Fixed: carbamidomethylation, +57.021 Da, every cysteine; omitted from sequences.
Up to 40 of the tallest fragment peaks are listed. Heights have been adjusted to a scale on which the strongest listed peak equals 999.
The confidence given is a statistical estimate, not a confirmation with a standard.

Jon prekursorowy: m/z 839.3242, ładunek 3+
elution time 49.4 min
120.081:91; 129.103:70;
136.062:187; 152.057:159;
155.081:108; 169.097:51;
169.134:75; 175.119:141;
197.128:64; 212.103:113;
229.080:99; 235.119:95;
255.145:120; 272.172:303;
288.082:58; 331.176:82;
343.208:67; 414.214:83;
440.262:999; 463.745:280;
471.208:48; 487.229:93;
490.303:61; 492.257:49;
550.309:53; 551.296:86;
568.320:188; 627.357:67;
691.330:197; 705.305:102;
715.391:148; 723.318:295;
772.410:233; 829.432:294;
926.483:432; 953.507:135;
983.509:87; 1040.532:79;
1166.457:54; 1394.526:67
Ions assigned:
- y1+, 175.12
- y2+, 272.17
- y3+, 343.21
- y4+, 440.26
- y5+, 568.32
- y6+, 715.39
- y7+, 772.41
- y8+, 829.43
- y9+, 926.48
- y9++, 463.75
- y10+, 983.51
- y10++, 492.26
- y11+, 1040.53
- b2+, 229.08
- y2-NH3+, 255.15
- y5-NH3+, 551.30
- internal GP, 155.08
- internal PA, 169.10
- internal GGP, 212.10
- internal DGD, 288.08
- internal PGGFQ, 487.23
- immonium F, 120.08
Peptide call: [Acetyl]-ADGDS[Phospho]GS[Phospho]ERGGGGGGGGGPGGFQPAPR
Conf.: probable
Also possible: -
Modifications: acetylation on the N-terminus, phosphorylation on S5 and phosphorylation on S7
Error: -1.7 ppm
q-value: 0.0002
Species: Mus musculus
Measured neutral mass: 2514.951 Da
Order taken from the database: A1-D2, G3-G16

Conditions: The sample under study is from Mus musculus. The sample: extract: phosphopeptides (titanium dioxide enrichment). Proteins were cut into peptides with trypsin. Data were collected on Q Exactive.